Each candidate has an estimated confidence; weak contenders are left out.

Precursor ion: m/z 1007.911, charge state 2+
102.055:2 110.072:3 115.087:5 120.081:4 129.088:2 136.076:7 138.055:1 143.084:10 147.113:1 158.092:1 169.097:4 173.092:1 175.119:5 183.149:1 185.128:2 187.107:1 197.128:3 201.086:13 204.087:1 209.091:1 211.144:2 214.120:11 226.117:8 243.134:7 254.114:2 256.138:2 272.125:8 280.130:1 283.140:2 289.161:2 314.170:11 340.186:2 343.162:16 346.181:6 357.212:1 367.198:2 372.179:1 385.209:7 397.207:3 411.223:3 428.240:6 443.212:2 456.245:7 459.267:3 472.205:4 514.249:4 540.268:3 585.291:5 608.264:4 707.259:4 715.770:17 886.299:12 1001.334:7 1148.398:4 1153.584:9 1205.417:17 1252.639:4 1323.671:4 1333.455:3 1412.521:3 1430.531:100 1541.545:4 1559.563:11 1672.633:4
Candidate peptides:
#1 AAAELEPQGFDC(mmts)EC(mmts)LGGGR (confidence 99%)
Modifications: methylthio (MMTS) blocking on C12 and methylthio (MMTS) blocking on C14
Molecular formula: C81H127N23O29S4
Calculated monoisotopic mass: 2013.8053 Da
Intensity explained: 81%
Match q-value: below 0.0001
Source protein: 14 kDa phosphohistidine phosphatase (PHPT1, A0A8V1A8U1)
Protein positions: 60-78
Species: Gallus gallus
Identified fragments: 102.055 imm(E); 115.087 a2; 120.081 imm(F); 143.084 b2; 158.092 y1-17; 173.092 AE-28 internal; 175.119 y1; 201.086 AE internal; 214.120 b3; 226.117 PQ internal; 243.134 EL internal; 254.114 AAE-18 internal; 272.125 AAE internal; 283.140 PQG internal; 289.161 y3; 314.170 AEL internal; 340.186 LEP internal; 343.162 b4; 346.181 y4; 372.179 ELE internal; 385.209 AAEL internal; 443.212 AELE internal; 456.245 b5; 459.267 y5; 585.291 b6; 608.264 y6; 707.259 y13-17^2+; 715.770 y13^2+; 886.299 y8; 1001.334 y9; 1148.398 y10; 1205.417 y11; 1333.455 y12; 1412.521 y13-18; 1430.531 y13; 1541.545 y14-18; 1559.563 y14; 1672.633 y15

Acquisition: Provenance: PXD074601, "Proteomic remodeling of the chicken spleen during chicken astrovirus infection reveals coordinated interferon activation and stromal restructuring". organism=Gallus gallus. Digestion of the proteins employed trypsin. Mass spectrometer used: Q Exactive.